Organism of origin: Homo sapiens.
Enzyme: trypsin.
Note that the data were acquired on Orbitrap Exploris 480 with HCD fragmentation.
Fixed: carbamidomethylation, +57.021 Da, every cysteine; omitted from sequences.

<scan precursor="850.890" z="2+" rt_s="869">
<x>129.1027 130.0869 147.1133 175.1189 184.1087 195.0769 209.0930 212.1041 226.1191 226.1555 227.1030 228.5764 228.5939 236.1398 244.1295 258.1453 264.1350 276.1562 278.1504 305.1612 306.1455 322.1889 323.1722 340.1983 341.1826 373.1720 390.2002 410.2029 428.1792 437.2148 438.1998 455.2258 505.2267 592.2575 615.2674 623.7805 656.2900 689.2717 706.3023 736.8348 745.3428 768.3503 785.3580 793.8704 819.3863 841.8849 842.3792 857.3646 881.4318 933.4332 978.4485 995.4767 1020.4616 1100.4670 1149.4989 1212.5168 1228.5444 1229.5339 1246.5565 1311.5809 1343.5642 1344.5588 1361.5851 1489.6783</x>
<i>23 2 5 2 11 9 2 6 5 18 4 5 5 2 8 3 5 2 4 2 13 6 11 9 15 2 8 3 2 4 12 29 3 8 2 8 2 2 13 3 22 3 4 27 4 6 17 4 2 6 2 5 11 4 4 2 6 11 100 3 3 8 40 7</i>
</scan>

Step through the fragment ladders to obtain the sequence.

With a charge of 2+, the precursor at m/z 850.890 amounts to 1699.765 Da as a neutral molecule.

Reading from the C-terminal end, the y series starts at water plus a proton (19.018):
y1 147.1133: +128.0955 = K
y2 276.1562: +129.0429 = E
y3 390.2002: +114.0440 = N
y4 505.2267: +115.0265 = D
y5 592.2575: +87.0308 = S
y6 706.3023: +114.0448 = N
y7 819.3863: +113.0840 = L/I
y8 933.4332: +114.0469 = N
y9 1020.4616: +87.0284 = S
y10 1149.4989: +129.0373 = E
y11 1246.5565: +97.0576 = P
y12 1361.5851: +115.0286 = D
y13 1489.6783: +128.0932 = K
Step from the final y ion to the whole peptide (MH+): 211.09 = possibly N + P

b ladder from the N-terminus, baseline proton = 1.007:
b2 212.1041: +211.0968 = possibly N + P
b3 340.1983: +128.0942 = K
b4 455.2258: +115.0275 = D
b 768.3503: +313.1245 = residues left unassigned
b 995.4767: +227.1264 = possibly A + R, or L/I + N, or Q + V
b 1311.5809: +316.1042 = residues left unassigned
Last b -> MH+ - H2O (whole peptide): 371.18 = residues left unassigned

From these steps alone: <211.0968>KDPESNLNSDNEK. Leu and Ile weigh the same, so both are written L.

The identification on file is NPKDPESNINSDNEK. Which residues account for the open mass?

NP accounts for the 211.0968 gap (calc. 211.096).
Peptide mass: 1699.765 Da (calculated).

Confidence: 99%
What each peak is: 147.1133 y1, 276.1562 y2, 390.2002 y3, 505.2267 y4, 592.2575 y5, 706.3023 y6, 819.3863 y7, 933.4332 y8, 1020.4616 y9, 1149.4989 y10, 1246.5565 y11, 623.7805 y11²⁺, 1361.5851 y12, 1489.6783 y13, 745.3428 y13²⁺, 793.8704 y14²⁺, 212.1041 b2, 340.1983 b3, 455.2258 b4, 768.3503 b7, 995.4767 b9, 1311.5809 b12, 656.2900 b12²⁺, 129.1027 y1-H2O, 130.0869 y1-NH3, 258.1453 y2-H2O, 373.1720 y3-NH3, 689.2717 y6-NH3, 1228.5444 y11-H2O, 1229.5339 y11-NH3, 615.2674 y11-NH3²⁺, 1343.5642 y12-H2O, 1344.5588 y12-NH3, 736.8348 y13-NH3²⁺, 785.3580 y14-NH3²⁺, 195.0769 b2-NH3, 322.1889 b3-H2O, 323.1722 b3-NH3, 437.2148 b4-H2O, 438.1998 b4-NH3, 978.4485 b9-NH3, 184.1087 a2, 841.8849 parent-H2O²⁺, 842.3792 parent-NH3²⁺, 209.0930 internal PE-H2O, 226.1555 internal PK, 227.1030 internal PE, 244.1295 internal KD, 341.1826 internal PKD, 428.1792 internal PESN